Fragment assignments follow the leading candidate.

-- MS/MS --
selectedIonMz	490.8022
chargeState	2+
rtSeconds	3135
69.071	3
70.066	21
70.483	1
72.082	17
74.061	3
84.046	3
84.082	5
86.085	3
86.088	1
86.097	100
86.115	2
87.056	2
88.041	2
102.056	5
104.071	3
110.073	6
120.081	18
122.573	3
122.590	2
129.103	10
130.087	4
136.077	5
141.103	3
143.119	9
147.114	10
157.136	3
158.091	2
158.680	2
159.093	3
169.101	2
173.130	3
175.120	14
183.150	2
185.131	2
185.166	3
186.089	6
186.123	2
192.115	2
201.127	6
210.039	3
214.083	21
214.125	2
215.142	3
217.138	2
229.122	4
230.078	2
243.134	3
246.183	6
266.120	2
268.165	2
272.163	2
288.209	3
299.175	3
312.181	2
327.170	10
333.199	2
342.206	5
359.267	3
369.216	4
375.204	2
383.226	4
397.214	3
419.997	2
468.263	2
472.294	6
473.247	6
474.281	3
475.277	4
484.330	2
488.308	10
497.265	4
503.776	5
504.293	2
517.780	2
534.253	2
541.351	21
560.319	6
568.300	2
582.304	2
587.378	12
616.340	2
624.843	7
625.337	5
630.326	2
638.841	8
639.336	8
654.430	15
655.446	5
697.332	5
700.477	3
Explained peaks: y1 = 175.12; y4 = 484.33; y5 = 541.35; y6 = 654.43; b3 = 214.08; b4 = 327.17; b6 = 497.27; y1-NH3 = 158.09; a3 = 186.09; internal LGP = 268.17; immonium P = 70.07; immonium V = 72.08; immonium L/I = 86.10
Best match: (fo)-GGAILGPLVR
Certainty: strong, 85%
PTMs: formylation on the N-terminus; Calculated mass: 979.5815 Da; Mass error: +8.5 ppm; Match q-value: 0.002; From protein: Solute carrier family 22 member 12 (SLC22A12, Q96S37); Location: 478-487; Species: Homo sapiens; Order taken from the database: G1-A3, P7-V9

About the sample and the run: Material from Homo sapiens was analysed. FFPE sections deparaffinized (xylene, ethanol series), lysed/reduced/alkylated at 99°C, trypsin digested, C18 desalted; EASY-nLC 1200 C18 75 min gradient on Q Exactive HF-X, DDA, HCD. Sample details: material: kidney biopsy, formalin-fixed paraffin-embedded; clinical group: focal segmental glomerulosclerosis (children). Enzyme: trypsin. Fragmented using HCD.